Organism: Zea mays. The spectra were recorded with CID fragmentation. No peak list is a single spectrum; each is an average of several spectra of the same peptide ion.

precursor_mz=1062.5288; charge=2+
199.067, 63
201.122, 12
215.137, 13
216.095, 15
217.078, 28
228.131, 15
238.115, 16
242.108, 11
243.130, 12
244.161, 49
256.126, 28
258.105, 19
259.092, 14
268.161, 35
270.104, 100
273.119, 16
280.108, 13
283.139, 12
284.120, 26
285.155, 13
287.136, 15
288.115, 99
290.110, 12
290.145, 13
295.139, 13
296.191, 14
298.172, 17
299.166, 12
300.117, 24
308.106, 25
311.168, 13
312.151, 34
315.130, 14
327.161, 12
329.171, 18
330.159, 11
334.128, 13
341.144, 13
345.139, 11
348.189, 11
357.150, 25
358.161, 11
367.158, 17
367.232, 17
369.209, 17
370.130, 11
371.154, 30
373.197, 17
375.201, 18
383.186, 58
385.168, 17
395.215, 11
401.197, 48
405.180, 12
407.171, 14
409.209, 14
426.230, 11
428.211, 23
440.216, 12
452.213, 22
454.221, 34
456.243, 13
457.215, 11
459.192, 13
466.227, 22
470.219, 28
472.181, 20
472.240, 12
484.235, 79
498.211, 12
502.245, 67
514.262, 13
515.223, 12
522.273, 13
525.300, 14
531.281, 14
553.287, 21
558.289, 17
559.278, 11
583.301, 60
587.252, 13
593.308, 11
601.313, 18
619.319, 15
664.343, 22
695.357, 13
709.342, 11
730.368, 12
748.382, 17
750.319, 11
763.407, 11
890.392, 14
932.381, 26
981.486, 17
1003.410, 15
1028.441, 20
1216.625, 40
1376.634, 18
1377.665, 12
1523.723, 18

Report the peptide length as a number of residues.
Residue count: 20.

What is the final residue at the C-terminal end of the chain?
K = lysine.

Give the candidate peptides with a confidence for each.
DTALTVFC(+57.02)PVDAAVAAFMPK, 0.99

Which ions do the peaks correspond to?
199.067 = b2-H2O | 201.122 = TV internal | 215.137 = LT internal | 217.078 = b2 | 244.161 = y2 | 258.105 = DAA internal | 270.104 = b3-H2O | 280.108 = FC(+57.02)-CO internal | 288.115 = b3 | 290.145 = AAF internal | 308.106 = FC(+57.02) internal | 312.151 = PVD internal | 348.189 = TVF internal | 357.150 = C(+57.02)PV internal | 375.201 = y3 | 383.186 = b4-H2O | 401.197 = b4 | 407.171 = VFC(+57.02) internal | 454.221 = PVDAA internal | 472.181 = C(+57.02)PVD internal | 484.235 = b5-H2O | 502.245 = b5 | 522.273 = y4 | 553.287 = PVDAAV internal | 583.301 = b6-H2O | 593.308 = y5 | 601.313 = b6 | 664.343 = y6 | 730.368 = b7-H2O | 748.382 = b7 | 763.407 = y7 | 890.392 = b8-H2O | 1216.625 = y12 | 1376.634 = y13 | 1523.723 = y14

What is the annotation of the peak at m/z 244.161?
m/z 244.161 = y2; the last 2 residues (PK), charge 1+.